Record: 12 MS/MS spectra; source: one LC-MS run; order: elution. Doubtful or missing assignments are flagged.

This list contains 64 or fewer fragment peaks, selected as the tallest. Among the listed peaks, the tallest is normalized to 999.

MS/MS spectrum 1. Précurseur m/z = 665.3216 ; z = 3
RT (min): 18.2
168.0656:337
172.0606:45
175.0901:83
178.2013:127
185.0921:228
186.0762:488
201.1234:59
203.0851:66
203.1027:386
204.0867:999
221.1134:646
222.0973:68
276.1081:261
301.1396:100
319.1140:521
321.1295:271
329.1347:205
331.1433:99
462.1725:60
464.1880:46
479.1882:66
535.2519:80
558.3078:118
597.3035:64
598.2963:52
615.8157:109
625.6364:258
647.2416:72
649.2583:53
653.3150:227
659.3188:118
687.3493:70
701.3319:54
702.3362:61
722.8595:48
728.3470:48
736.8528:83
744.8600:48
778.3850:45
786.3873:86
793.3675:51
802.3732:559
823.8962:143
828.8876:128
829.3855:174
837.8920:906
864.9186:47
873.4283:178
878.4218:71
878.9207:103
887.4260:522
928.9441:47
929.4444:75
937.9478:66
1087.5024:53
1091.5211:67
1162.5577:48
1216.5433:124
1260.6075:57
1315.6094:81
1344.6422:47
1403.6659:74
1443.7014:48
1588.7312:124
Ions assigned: 221.1134 y2 +TT, 203.0851 b2 +AM, 331.1433 b3 +Q, 558.3078 b5 +KV, 687.3493 b6 +E, 744.8600 b13^2+, 802.3732 b14^2+ +D, 837.8920 b15^2+ +A, 887.4260 b16^2+ +V, 937.9478 b17^2+ +T, 203.1027 y2-H2O, 823.8962 y15-NH3^2+, 793.3675 b14-H2O^2+, 828.8876 b15-H2O^2+, 829.3855 b15-NH3^2+, 878.4218 b16-H2O^2+, 878.9207 b16-NH3^2+, 928.9441 b17-H2O^2+, 929.4444 b17-NH3^2+, 175.0901 a2, 659.3188 precursor-H2O^3+, 201.1234 int(VT)
ID: AMQKVEGTERETQDAVTT
Posterior probability: 99%
Modifications: none
Elemental formula: C80H136N24O33S
Source protein: Uncharacterized protein (LOC112274375, A0A2K1IRI1)
Observed mass: 1992.943 Da
Order not fixed by the main ion series: A1-M2, K4-V5, G7-Q13

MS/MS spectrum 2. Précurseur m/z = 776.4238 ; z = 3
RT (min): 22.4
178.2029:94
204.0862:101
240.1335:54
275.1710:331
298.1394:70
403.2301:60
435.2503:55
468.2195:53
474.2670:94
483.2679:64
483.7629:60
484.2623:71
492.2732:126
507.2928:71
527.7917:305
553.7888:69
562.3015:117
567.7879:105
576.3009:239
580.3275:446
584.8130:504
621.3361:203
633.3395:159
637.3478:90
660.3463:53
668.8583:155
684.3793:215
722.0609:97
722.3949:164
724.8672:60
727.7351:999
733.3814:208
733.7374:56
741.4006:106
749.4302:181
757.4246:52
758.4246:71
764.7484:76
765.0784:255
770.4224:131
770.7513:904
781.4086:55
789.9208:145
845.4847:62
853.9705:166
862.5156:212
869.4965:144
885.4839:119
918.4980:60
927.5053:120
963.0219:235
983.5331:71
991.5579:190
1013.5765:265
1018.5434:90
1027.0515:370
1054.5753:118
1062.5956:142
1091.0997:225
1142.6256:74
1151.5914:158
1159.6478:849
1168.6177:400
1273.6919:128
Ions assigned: 275.1710 y2 +KQ, 403.2301 y3 +Q, 474.2670 y4 +A, 621.3361 y5 +F, 749.4302 y6 +K, 862.5156 y7 +L, 991.5579 y8 +E, 1062.5956 y9 +A, 1159.6478 y10 +P, 580.3275 y10^2+, 1273.6919 y11 +N, 637.3478 y11^2+, 484.2623 b4, 684.3793 b6 +SI, 741.4006 b7 +G, 869.4965 b8 +K, 435.2503 b8^2+, 983.5331 b9 +N, 492.2732 b9^2+, 1054.5753 b10 +A, 527.7917 b10^2+, 1168.6177 b11 +N, 584.8130 b11^2+, 633.3395 b12^2+ +P, 668.8583 b13^2+ +A, 733.3814 b14^2+ +E, 789.9208 b15^2+ +L, 853.9705 b16^2+ +K, 927.5053 b17^2+ +F, 963.0219 b18^2+ +A, 1027.0515 b19^2+ +Q, 1091.0997 b20^2+ +K, 845.4847 y7-NH3, 1142.6256 y10-NH3, 483.2679 b9-H2O^2+, 483.7629 b9-NH3^2+, 1151.5914 b11-NH3, 576.3009 b11-NH3^2+, 660.3463 b13-NH3^2+, 724.8672 b14-NH3^2+, 781.4086 b15-NH3^2+, 918.4980 b17-H2O^2+, 1018.5434 b19-NH3^2+, 770.4224 precursor-H2O^3+, 770.7513 precursor-NH3^3+, 298.1394 int(PAE)
ID: VNNRSIGKNANPAELKFAQKQ
Posterior probability: 99%
Modifications: none
Elemental formula: C100H167N33O31
Observed mass: 2326.250 Da
Order not fixed by the main ion series: V1-R4, S5-I6

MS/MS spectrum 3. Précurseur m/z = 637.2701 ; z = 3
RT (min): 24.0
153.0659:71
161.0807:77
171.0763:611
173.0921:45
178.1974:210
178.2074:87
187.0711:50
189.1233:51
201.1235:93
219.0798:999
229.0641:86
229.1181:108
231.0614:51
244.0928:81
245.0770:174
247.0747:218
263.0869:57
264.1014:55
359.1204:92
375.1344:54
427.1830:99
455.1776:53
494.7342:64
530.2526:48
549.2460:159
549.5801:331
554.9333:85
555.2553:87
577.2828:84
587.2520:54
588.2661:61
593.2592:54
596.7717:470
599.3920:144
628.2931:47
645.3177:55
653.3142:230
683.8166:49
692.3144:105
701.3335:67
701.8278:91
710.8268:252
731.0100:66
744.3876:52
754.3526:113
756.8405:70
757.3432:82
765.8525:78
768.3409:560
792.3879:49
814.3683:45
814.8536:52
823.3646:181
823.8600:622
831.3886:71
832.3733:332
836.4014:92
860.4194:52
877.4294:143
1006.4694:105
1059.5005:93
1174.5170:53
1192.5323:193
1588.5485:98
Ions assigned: 263.0869 y2 +ED, 577.2828 y5 +SKV, 692.3144 y6 +D, 877.4294 y8 +GK, 1006.4694 y9 +E, 1192.5323 y11 +GE, 596.7717 y11^2+, 653.3142 y12^2+ +I, 710.8268 y13^2+ +D, 768.3409 y14^2+ +D, 832.3733 y15^2+ +Q, 247.0747 b2 +DM, 375.1344 b3 +Q, 245.0770 y2-H2O, 494.7342 y9-H2O^2+, 1174.5170 y11-H2O, 588.2661 y11-NH3^2+, 701.8278 y13-H2O^2+, 823.3646 y15-H2O^2+, 823.8600 y15-NH3^2+, 229.0641 b2-H2O, 219.0798 a2, 187.0711 int(GE), 201.1235 int(DI-CO), 229.1181 int(DI), 231.0614 int(DD), 244.0928 int(QD), 359.1204 int(QDD)
ID: DMQDDIGEEGKDSKVED
Posterior probability: 99%
Modifications: none
Elemental formula: C75H120N20O36S
Source protein: 14-3-3 domain-containing protein (LOC112280196, A9SZ47)
Observed mass: 1908.788 Da
Order not fixed by the main ion series: D1-M2, G7-E8, G10-K11, S13-V15, E16-D17

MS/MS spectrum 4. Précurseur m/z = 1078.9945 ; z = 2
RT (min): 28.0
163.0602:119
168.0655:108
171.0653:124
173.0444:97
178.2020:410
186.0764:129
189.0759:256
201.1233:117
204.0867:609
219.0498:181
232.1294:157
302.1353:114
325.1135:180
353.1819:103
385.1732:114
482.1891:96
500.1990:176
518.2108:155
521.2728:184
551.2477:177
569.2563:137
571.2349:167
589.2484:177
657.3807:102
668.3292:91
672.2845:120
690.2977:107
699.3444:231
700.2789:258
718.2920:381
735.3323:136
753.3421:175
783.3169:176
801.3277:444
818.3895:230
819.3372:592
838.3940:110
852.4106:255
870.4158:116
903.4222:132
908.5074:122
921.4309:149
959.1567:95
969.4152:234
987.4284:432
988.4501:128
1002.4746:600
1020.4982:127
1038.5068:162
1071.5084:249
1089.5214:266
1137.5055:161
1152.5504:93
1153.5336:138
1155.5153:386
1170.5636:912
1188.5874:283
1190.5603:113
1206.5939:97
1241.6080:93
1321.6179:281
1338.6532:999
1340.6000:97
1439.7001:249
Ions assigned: 232.1294 y2 +VN, 818.3895 y8, 1002.4746 y10 +PS, 1170.5636 y12 +PA, 1241.6080 y13 +A, 1338.6532 y14 +P, 1439.7001 y15 +T, 302.1353 b3 +TAE, 518.2108 b5 +SE, 589.2484 b6 +A, 718.2920 b7 +E, 819.3372 b8 +T, 987.4284 b10 +PA, 1155.5153 b12 +PA, 1152.5504 y12-H2O, 1153.5336 y12-NH3, 1321.6179 y14-NH3, 500.1990 b5-H2O, 571.2349 b6-H2O, 700.2789 b7-H2O, 801.3277 b8-H2O, 969.4152 b10-H2O, 1137.5055 b12-H2O, 690.2977 a7, 201.1233 int(TV), 353.1819 int(PAPS), 385.1732 int(PASE), 521.2728 int(PAPAPS), 569.2563 int(PSPASE)
ID: TAESEAETPAPAPSPASETTVN
Posterior probability: 90%
Modifications: none
Elemental formula: C89H141N23O39
Source protein: GST N-terminal domain-containing protein (LOC112280458, A0A2K1KUA5)
Observed mass: 2155.974 Da
Order not fixed by the main ion series: T1-E3, S4-E5, P11-A12, P13-S14, P15-T20, V21-N22

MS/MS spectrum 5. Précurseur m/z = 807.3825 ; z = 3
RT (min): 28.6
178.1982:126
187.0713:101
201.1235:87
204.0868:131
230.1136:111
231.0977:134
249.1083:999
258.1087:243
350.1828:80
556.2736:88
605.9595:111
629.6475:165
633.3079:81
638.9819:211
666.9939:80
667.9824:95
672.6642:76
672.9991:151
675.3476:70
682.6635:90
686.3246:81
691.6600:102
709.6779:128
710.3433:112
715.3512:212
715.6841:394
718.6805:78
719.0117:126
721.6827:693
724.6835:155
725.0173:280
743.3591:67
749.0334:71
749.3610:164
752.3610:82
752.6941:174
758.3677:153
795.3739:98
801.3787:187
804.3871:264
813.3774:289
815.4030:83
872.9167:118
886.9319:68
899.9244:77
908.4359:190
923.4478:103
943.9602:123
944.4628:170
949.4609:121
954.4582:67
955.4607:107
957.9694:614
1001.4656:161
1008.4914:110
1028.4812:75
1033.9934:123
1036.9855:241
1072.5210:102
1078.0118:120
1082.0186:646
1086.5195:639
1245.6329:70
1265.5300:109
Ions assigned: 249.1083 y2 +TE, 923.4478 y8, 804.3871 y14^2+, 954.4582 y17^2+ +GKD, 1082.0186 y20^2+ +PGT, 721.6827 y20^3+, 258.1087 b3 +AGE, 813.3774 b9, 886.9319 b17^2+, 943.9602 b18^2+ +N, 1001.4656 b19^2+ +D, 1036.9855 b20^2+ +A, 1086.5195 b21^2+ +V, 231.0977 y2-H2O, 1028.4812 b20-NH3^2+, 1078.0118 b21-NH3^2+, 230.1136 a3, 801.3787 precursor-H2O^3+, 187.0713 int(GE), 201.1235 int(VT), 556.2736 int(PGTGKD), 944.4628 b18^2+ M+1
ID: AGEPGTGKDERNLGDKFNDAVTE
Posterior probability: 90%
Modifications: none
Elemental formula: C100H158N30O40
Source protein: Uncharacterized protein (LOC112279575, A0A2K1KUE8)
Observed mass: 2419.126 Da
Order not fixed by the main ion series: A1-E3, P4-T6, G7-D9, E10-D15, K16-F17, T22-E23

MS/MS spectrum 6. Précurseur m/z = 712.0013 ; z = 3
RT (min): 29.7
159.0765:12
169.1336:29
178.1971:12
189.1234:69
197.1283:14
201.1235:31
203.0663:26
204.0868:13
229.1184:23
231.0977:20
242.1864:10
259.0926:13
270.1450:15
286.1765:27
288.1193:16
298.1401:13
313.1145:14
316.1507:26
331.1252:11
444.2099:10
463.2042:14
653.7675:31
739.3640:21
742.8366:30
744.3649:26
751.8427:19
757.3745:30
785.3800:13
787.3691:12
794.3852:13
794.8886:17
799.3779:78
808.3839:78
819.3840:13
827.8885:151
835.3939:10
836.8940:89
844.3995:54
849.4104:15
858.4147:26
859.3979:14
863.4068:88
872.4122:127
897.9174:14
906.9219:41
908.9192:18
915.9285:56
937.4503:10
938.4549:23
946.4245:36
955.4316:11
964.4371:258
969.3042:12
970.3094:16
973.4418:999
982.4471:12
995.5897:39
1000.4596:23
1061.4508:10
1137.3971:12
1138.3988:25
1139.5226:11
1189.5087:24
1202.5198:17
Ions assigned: 858.4147 y9-H2O
ID: TTTSTTSTTSTTSISPSTSPST
Posterior probability: 50%
Lower-ranked matches: DEISADIQTWLDDLTDNAV 15%
More than one peptide fits the precursor and some of the fragments.
Observed mass: 2132.982 Da

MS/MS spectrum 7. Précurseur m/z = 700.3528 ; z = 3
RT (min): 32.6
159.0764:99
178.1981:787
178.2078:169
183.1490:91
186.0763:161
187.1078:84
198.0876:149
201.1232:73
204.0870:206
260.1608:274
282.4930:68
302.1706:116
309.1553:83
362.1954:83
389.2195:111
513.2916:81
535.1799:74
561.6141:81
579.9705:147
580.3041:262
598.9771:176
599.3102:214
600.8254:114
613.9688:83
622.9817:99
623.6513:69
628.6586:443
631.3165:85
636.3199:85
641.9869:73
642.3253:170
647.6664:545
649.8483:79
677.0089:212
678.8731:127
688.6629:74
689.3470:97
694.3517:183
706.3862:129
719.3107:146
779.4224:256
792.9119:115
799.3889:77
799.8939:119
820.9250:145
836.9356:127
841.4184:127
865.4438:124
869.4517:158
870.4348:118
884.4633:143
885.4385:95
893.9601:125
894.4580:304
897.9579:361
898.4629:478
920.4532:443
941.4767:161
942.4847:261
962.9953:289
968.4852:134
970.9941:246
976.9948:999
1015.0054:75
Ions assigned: 260.1608 y2 +LQ, 779.4224 y14^2+, 836.9356 y15^2+ +D, 865.4438 y16^2+ +G, 893.9601 y17^2+ +G, 942.4847 y18^2+ +P, 628.6586 y18^3+, 970.9941 y19^2+ +G, 647.6664 y19^3+, 159.0764 b2 +AS, 799.3889 b17^2+, 920.4532 b19^2+ +EL, 976.9948 b20^2+ +L, 599.3102 y5-H2O, 513.2916 y9-H2O^2+, 706.3862 y12-H2O^2+, 885.4385 y17-NH3^2+, 198.0876 b3-H2O, 968.4852 b20-NH3^2+, 694.3517 precursor-H2O^3+, 799.8939 b17^2+ M+1
ID: ASGPGGDGAERTARKADELLQ
Posterior probability: 90%
Modifications: none
Elemental formula: C85H143N29O33
Source protein: Uncharacterized protein (LOC112281944, A9RJU4)
Observed mass: 2098.037 Da
Order not fixed by the main ion series: A1-S2, G8-D17, E18-L19

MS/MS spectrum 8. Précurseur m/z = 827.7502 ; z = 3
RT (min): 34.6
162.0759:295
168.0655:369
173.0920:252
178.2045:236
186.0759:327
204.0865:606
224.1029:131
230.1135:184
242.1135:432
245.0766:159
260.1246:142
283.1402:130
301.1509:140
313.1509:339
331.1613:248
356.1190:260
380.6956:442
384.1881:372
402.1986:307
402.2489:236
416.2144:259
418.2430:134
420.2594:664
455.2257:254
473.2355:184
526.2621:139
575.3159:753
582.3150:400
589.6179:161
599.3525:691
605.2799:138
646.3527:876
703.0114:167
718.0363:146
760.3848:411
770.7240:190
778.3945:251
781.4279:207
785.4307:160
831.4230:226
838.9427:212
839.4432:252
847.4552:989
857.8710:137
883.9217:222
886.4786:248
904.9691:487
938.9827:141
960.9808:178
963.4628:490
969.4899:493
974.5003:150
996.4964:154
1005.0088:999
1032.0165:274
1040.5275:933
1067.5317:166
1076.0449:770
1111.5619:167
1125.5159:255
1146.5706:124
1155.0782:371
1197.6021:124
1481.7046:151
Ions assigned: 599.3525 y5, 785.4307 y6 +W, 886.4786 y7 +T, 847.4552 y15^2+, 904.9691 y16^2+ +D, 969.4899 y17^2+ +E, 1005.0088 y18^2+ +A, 1040.5275 y19^2+ +A, 1076.0449 y20^2+ +A, 1111.5619 y21^2+ +A, 1155.0782 y22^2+ +S, 173.0920 b2 +AT, 260.1246 b3 +S, 331.1613 b4 +A, 402.1986 b5 +A, 473.2355 b6 +A, 838.9427 y15-NH3^2+, 960.9808 y17-NH3^2+, 996.4964 y18-NH3^2+, 1032.0165 y19-NH3^2+, 1067.5317 y20-NH3^2+, 1146.5706 y22-NH3^2+, 242.1135 b3-H2O, 313.1509 b4-H2O, 384.1881 b5-H2O, 455.2257 b6-H2O, 526.2621 b7-H2O, 230.1135 int(SAA), 245.0766 int(ED), 301.1509 int(SAAA), 839.4432 y15-NH3^2+ M+1
ID: ATSAAAAEDPTSSKAHVTWPKQLN
Posterior probability: 90%
Modifications: none
Elemental formula: C107H169N31O37
Source protein: Serine hydroxymethyltransferase (LOC112289599, A0A2K1L9Z2)
Observed mass: 2480.229 Da
Order not fixed by the main ion series: A1-T2, P10-V17, P20-N24

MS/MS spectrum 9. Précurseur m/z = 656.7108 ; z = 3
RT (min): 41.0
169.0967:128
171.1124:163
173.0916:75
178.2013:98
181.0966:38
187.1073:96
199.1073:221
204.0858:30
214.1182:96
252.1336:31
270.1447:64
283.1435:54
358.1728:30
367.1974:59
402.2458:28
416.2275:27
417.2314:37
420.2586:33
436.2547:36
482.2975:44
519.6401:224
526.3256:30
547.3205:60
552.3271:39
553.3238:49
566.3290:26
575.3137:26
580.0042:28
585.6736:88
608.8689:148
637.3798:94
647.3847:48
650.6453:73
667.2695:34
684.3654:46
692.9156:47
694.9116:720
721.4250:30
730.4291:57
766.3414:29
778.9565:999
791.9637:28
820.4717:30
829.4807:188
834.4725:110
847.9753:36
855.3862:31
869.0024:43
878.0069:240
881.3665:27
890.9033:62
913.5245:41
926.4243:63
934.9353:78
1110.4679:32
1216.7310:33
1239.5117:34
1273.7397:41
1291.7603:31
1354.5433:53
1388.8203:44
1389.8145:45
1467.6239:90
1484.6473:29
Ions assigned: 173.0916 y2 +GP, 482.2975 y5 +PVI, 1291.7603 y12, 1388.8203 y13 +P, 694.9116 y13^2+, 730.4291 y14^2+ +A, 778.9565 y15^2+ +P, 829.4807 y16^2+ +T, 878.0069 y17^2+ +P, 585.6736 y17^3+, 913.5245 y18^2+ +A, 214.1182 b3 +AAA, 637.3798 y12-H2O^2+, 721.4250 y14-H2O^2+, 820.4717 y16-H2O^2+, 869.0024 y17-H2O^2+, 169.0967 int(AP), 171.1124 int(IG), 181.0966 int(PT-H2O), 199.1073 int(PT), 252.1336 int(APT-H2O), 270.1447 int(APT), 367.1974 int(APTP), 1389.8145 y13 M+1
ID: AAAPTPAPPVEKEVKPVIGP
Posterior probability: 90%
Modifications: none
Elemental formula: C91H150N22O26
Source protein: Uncharacterized protein (LOC112275967, A0A2K1IKE2)
Observed mass: 1967.111 Da
Order not fixed by the main ion series: P9-K15, P16-I18, G19-P20

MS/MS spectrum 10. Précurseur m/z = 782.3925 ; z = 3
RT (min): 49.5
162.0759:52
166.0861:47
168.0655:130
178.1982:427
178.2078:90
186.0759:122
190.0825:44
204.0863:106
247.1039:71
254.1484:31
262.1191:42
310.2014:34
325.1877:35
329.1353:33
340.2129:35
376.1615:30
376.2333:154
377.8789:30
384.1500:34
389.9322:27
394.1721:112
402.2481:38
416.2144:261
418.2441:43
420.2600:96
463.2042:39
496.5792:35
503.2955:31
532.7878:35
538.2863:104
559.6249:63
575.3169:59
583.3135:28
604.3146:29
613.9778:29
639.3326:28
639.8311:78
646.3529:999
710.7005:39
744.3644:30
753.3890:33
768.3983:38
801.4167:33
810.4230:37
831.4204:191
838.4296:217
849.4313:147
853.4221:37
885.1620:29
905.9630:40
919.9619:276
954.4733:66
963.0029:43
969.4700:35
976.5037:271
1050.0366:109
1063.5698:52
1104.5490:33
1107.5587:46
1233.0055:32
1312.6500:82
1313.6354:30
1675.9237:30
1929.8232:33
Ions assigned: 190.0825 y2 +GN, 247.1039 y3 +G, 394.1721 y4 +F, 1063.5698 b10, 838.4296 b18^2+, 919.9619 b19^2+ +Y, 976.5037 b20^2+ +L, 1050.0366 b21^2+ +F, 376.1615 y4-H2O, 744.3644 b16-H2O^2+, 262.1191 int(FGG)
ID: DRPSTKVHAAPGGGSSLGYLFGGN
Posterior probability: 90%
Modifications: none
Elemental formula: C102H157N31O33
Source protein: Uncharacterized protein (LOC112295435, A0A7I4BIY4)
Observed mass: 2344.156 Da
Order not fixed by the main ion series: D1-A10, P11-G18, G23-N24

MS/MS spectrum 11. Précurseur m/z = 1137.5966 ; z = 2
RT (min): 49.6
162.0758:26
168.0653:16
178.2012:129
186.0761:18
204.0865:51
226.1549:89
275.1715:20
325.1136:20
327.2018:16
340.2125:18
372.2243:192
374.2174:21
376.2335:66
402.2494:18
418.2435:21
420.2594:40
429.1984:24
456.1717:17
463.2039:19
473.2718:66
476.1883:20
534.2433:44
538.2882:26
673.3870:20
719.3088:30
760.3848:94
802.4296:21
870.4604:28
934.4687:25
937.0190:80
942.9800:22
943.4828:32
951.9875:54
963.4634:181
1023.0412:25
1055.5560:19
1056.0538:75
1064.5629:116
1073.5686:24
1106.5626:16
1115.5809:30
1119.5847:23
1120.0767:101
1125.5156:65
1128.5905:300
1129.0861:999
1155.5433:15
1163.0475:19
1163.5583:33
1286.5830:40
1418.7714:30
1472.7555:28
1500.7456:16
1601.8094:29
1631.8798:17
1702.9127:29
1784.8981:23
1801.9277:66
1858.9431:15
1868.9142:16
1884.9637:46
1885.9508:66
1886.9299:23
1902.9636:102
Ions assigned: 275.1715 y2 +KQ, 372.2243 y3 +P, 473.2718 y4 +T, 673.3870 y6 +TV, 802.4296 y7 +E, 1418.7714 y12, 1631.8798 y14 +NV, 1702.9127 y15 +A, 937.0190 y17^2+ +AV, 1023.0412 y19^2+ +GD, 1073.5686 y20^2+ +T, 1472.7555 b14, 1601.8094 b15 +E, 1801.9277 b17 +TV, 1902.9636 b18 +T, 951.9875 b18^2+, 1064.5629 b20^2+ +PK, 456.1717 b5-NH3, 1784.8981 b17-NH3, 1884.9637 b18-H2O, 1885.9508 b18-NH3, 942.9800 b18-H2O^2+, 943.4828 b18-NH3^2+, 1055.5560 b20-H2O^2+, 1056.0538 b20-NH3^2+, 1128.5905 precursor-H2O^2+, 1129.0861 precursor-NH3^2+, 226.1549 int(PK), 327.2018 int(TPK)
ID: QTGDAVANVFNRAKETVTPKQ
Posterior probability: 99%
Modifications: none
Elemental formula: C97H160N30O33
Source protein: Uncharacterized protein (LOC112280824, A9TMN8)
Observed mass: 2273.179 Da
Order not fixed by the main ion series: G3-D4, A5-V6, N8-V9, F10-K14, T16-V17

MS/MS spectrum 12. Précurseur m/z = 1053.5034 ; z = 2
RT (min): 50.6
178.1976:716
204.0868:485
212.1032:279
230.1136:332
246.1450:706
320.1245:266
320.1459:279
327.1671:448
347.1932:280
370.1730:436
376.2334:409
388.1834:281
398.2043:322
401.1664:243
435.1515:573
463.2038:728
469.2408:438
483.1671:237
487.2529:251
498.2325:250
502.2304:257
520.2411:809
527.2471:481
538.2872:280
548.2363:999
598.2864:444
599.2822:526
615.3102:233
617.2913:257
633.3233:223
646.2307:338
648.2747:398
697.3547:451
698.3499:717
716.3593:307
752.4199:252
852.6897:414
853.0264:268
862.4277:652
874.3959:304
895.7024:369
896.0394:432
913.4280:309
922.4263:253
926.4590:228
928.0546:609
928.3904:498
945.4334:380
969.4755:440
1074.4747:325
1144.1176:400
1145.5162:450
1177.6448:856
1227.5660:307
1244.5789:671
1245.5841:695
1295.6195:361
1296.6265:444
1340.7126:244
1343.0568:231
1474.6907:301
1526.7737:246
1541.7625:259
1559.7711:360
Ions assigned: 246.1450 y2 +VQ, 347.1932 y3 +T, 633.3233 y6 +GTQ, 862.4277 y8 +TQ, 320.1245 b3 +FGD, 435.1515 b4 +D, 548.2363 b5 +L, 874.3959 b8 +PTQ, 945.4334 b9 +A, 1074.4747 b10 +E, 1145.5162 b11 +A, 1244.5789 b12 +V, 615.3102 y6-H2O, 1227.5660 b12-NH3, 520.2411 a5, 327.1671 int(PTQ), 388.1834 int(TQGT), 398.2043 int(PTQA), 401.1664 int(GDDL), 527.2471 int(PTQAE), 598.2864 int(PTQAEA), 1245.5841 b12 M+1
ID: FGDDLPTQAEAVTQGTQTVQ
Posterior probability: 99%
Modifications: none
Elemental formula: C89H140N24O35
Source protein: Uncharacterized protein (LOC112276360, A0A2K1IH19)
Observed mass: 2104.992 Da
Order not fixed by the main ion series: F1-D3, P6-Q8, T13-Q14, G15-Q17, V19-Q20

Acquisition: The biological source of the sample is Physcomitrium patens. Peptidomic mass spectrometry of the moss Physcomitrella patens was used to validate translation of small open reading frames predicted in long non-coding RNAs. Sample conditions: material: gametophore; extract: endogenous peptides. No digest: the peptides were measured without adding a protease. Note that the data were acquired on Q Exactive HF with HCD fragmentation.